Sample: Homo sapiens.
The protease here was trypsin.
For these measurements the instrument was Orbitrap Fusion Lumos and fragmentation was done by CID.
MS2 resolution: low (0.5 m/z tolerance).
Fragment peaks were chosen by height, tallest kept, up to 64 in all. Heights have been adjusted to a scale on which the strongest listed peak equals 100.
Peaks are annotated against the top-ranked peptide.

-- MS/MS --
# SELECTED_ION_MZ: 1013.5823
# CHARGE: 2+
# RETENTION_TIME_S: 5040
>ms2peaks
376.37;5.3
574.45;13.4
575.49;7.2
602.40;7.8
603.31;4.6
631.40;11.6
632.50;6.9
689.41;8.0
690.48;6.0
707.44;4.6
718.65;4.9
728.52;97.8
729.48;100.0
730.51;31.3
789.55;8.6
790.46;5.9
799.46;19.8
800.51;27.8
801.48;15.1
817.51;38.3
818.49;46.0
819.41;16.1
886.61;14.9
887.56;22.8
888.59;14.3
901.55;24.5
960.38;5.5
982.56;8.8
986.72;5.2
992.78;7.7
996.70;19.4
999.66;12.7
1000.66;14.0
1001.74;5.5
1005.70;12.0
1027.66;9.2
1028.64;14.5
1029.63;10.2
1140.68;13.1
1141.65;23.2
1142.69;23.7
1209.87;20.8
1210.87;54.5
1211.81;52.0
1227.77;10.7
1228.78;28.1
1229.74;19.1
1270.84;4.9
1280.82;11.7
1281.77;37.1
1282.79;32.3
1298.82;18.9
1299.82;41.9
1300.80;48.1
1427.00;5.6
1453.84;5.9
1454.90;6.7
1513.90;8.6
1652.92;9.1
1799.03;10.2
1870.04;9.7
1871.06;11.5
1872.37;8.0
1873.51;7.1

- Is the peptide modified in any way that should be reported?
  Yes, the peptide carries a TMT 6/10/11-plex tag on the N-terminus and a TMT 6/10/11-plex tag on K16.

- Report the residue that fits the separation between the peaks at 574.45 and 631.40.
  The gap equals 56.95 and corresponds to glycine (G), which has a residue mass of 57.02.

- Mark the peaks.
  y1 at 376.37; y3 at 574.45; b4 at 602.40; y4 at 631.40; b5 at 689.41; y5 at 728.52; a6 at 789.55; b6-H2O or y6 at 799.46; b6-NH3 at 800.51; b6-NH3 13C at 801.48; b6 at 817.51; y7 at 886.61; y8-NH3 at 982.56; y8 at 999.66; b8 at 1027.66; b9 at 1140.68; y10 at 1209.87; b10 at 1227.77; a11 at 1270.84; b11-H2O at 1280.82; b11-NH3 at 1281.77; b11-NH3 13C at 1282.79; b11 at 1298.82

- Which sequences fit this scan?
  [TMT6plex]-PSTSSQPILSAPGPTK[TMT6plex], probability 0.99

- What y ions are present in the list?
  y1, y3, y4, y5, y7, y8 and y10.

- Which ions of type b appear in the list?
  b4, b5, b6, b8, b9, b10 and b11.